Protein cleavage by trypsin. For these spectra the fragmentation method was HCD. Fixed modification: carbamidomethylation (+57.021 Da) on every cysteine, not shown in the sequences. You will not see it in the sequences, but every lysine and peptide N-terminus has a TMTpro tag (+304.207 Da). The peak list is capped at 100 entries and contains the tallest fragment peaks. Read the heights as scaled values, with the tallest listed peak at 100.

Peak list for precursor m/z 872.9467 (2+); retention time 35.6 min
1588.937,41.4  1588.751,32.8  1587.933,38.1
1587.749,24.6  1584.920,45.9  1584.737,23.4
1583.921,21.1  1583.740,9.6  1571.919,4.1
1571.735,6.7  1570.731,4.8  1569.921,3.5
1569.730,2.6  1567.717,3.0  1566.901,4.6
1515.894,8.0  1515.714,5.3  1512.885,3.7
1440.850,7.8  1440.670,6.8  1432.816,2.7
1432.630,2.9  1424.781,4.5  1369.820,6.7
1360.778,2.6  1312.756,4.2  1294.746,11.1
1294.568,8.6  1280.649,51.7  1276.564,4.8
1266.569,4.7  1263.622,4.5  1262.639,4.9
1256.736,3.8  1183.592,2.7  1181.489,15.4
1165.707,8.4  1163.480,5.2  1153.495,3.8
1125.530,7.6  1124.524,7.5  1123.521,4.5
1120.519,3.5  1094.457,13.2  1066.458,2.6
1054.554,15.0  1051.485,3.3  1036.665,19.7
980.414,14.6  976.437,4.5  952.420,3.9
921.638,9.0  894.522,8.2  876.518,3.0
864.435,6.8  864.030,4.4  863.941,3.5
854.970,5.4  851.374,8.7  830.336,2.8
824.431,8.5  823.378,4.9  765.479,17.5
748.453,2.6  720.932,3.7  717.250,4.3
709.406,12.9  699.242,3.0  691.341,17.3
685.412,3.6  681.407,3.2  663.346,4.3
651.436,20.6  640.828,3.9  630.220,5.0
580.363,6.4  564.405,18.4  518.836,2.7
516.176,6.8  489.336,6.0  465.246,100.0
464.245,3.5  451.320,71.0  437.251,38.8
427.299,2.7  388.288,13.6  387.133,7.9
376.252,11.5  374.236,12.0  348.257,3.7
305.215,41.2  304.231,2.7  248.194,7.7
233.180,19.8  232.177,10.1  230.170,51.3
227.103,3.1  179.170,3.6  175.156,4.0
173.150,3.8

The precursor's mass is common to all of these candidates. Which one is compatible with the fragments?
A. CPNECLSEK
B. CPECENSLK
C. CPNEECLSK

Pick B, CPECENSLK. Match counts for b and y ions: 7 for A, 16 for B and 8 for C.

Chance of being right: 0.99
Fragment annotation:
465.246 → b1+
451.320 → y1+
1280.649 → y8+
305.215 → tag ion
437.251 → a1+
651.436 → y3+
564.405 → y2+
765.479 → y4+
691.341 → b3+
1181.489 → b7+
1054.554 → y6+
980.414 → b5+
1094.457 → b6+
374.236 → y4-H2O++
851.374 → b4+
1294.568 → b8+
894.522 → y5+
387.133 → int PEC
516.176 → int PECE
864.435 → precursor-NH3++
1163.480 → b7-H2O+
630.220 → int PECEN
823.378 → a4+
1262.639 → y8-H2O+
1276.564 → b8-H2O+
1263.622 → y8-NH3+
717.250 → int PECENS
663.346 → a3+
640.828 → y8++
952.420 → a5+
1153.495 → a7+
863.941 → precursor-H2O++
227.103 → int PE
876.518 → y5-H2O+
1183.592 → y7+
1066.458 → a6+
748.453 → y4-NH3+
Looks chimeric with: ALKDEEK/2 at m/z 873.04, with b2+ 489.336, y2+ 580.363, y3+ 709.406, y4+ 824.431, b3+ 921.638, b4+ 1036.665, b5+ 1165.707, y5+ 1256.736, b6+ 1294.746, y6+ 1369.820